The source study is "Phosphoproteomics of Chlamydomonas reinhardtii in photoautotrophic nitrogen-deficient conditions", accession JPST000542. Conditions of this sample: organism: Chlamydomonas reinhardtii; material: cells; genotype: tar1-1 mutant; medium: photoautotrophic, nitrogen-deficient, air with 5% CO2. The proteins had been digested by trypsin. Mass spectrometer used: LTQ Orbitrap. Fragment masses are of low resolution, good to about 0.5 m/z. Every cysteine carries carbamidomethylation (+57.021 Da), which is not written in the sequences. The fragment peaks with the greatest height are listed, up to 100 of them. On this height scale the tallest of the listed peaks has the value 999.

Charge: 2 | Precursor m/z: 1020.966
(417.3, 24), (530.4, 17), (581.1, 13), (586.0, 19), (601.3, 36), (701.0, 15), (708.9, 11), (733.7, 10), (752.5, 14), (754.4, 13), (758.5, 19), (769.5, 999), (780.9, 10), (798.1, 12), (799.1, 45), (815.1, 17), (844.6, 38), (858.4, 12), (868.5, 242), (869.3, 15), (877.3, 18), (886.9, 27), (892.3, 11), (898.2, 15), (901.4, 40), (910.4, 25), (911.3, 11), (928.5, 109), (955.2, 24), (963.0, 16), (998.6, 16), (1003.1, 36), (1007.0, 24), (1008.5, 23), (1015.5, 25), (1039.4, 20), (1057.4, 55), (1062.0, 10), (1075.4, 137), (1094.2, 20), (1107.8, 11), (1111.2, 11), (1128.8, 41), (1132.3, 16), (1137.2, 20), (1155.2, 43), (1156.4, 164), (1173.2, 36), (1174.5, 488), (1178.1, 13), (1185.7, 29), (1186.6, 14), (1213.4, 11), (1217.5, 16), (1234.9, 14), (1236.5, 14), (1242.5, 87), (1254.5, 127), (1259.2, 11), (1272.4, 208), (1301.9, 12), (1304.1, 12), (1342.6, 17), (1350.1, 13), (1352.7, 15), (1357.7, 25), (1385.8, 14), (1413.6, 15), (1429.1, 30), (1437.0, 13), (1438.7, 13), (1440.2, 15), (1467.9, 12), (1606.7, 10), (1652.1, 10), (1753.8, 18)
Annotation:
m/z 769.5: y7+
m/z 1174.5: b13-H3PO4+
m/z 868.5: y8+
m/z 1272.4: b13+
m/z 1075.4: b12-H3PO4+
m/z 1254.5: b13-H2O+
m/z 928.5: y19-H2O++ or b11-H3PO4+
m/z 1242.5: y12+
m/z 799.1: b8+
m/z 1128.8: y10+
m/z 844.6: y17++
m/z 601.3: y5+
m/z 1173.2: b12+
m/z 1185.7: y11+
m/z 1357.7: y13+
m/z 1015.5: y9+
m/z 417.3: y3+
m/z 1008.5: b11-H2O+
m/z 1342.6: b15-H3PO4+
m/z 869.3: y8+ 13C
m/z 1413.6: b16-H3PO4+
m/z 1186.6: y11+ 13C
Leading candidate: S(ph)ADGSDADGGLFVPAALEIR
Confidence: likely, 70%
Not ruled out: SADGS(ph)DADGGLFVPAALEIR (long shot, 30%)
Localization is not certain.